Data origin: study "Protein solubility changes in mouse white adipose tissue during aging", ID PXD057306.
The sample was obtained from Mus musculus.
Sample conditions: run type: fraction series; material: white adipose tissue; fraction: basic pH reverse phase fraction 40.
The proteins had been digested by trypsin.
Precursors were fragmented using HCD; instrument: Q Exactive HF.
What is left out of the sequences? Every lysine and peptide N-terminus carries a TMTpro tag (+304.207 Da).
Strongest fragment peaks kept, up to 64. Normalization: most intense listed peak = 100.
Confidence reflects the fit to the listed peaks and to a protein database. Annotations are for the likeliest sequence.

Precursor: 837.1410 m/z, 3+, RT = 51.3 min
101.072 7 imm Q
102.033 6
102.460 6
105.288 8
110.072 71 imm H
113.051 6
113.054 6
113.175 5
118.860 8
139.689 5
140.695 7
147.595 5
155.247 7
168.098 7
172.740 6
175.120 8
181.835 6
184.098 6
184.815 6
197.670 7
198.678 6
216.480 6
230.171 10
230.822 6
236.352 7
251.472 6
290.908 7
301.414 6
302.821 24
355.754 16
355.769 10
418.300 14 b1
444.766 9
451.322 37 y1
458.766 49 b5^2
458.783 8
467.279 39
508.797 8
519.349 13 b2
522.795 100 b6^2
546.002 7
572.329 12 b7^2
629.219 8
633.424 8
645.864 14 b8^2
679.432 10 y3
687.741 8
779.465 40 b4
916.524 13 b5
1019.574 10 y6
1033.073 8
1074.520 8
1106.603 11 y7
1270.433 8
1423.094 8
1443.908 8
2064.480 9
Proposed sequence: ITPYHQVFLSPNEEVK
Chance of being right: 0.99
Chemical formula: C104[13C]14H183N23[15N]4O32 | Calculated monoisotopic mass: 2508.3874 Da | Precursor mass error: +5.5 ppm | Cleavages seen: 11 of 15 | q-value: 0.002 | Protein: WD repeat- and FYVE domain-containing protein 4 (Wdfy4, E9Q2M9) | Location: 2080-2095 | Organism: Mus musculus | Measured neutral mass: 2508.401 Da